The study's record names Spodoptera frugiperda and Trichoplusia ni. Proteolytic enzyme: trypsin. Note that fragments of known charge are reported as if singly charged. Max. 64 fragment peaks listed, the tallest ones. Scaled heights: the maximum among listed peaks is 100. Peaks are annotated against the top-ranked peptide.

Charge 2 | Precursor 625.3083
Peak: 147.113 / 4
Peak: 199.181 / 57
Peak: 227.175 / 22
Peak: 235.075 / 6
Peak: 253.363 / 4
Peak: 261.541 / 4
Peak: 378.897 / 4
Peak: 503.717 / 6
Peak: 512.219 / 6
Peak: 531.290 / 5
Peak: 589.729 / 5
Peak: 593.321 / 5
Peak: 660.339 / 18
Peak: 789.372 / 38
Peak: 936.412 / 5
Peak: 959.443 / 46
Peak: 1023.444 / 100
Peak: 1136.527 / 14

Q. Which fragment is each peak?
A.
m/z 147.113: y1
m/z 199.181: a2
m/z 227.175: b2
m/z 235.075: SM[Oxidation] internal
m/z 503.717: y8-NH3(2+)
m/z 531.290: y4
m/z 660.339: y5
m/z 789.372: y6
m/z 936.412: y7
m/z 959.443: y8-CH4SO
m/z 1023.444: y8
m/z 1136.527: y9

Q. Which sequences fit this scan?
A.
1. ILSM[Oxidation]EEQQQK: high